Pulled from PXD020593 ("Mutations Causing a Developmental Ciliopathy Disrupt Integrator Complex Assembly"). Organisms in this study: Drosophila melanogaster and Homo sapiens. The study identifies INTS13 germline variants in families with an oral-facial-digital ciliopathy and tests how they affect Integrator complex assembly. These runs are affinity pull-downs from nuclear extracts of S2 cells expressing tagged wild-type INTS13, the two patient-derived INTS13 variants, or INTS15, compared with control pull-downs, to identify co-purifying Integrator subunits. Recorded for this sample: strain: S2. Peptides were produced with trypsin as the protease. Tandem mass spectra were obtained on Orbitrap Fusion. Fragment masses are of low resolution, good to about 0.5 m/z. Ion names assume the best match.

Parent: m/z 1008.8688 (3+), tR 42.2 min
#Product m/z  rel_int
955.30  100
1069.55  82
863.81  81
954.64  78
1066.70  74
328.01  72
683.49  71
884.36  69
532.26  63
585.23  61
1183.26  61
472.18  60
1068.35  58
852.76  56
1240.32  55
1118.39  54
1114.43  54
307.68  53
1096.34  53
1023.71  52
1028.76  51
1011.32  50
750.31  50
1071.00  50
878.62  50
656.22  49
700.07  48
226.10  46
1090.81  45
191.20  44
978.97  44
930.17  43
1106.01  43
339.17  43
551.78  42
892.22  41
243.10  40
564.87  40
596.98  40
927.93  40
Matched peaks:
y5: 585.23
y6: 656.22
y8: 884.36
y9: 955.30
y10: 1068.35
y18++: 954.64
y19++: 1011.32
y21++: 1118.39
y22++: 1183.26
y23++: 1240.32
b18++: 978.97
b20++: 1071.00
Assignment: AFAQQNESQLGTLVVEQILAEVASHITK [very likely]
Molecular formula: C133H218N36O44 | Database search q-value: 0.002 | Protein: Conserved oligomeric Golgi complex subunit 2 (Cog2, Q9VF78) | Residues: 589-616 | Order not fixed by the main ion series: A1-Q5, S8-Q9, G11-I18, E21-V22, S24-K28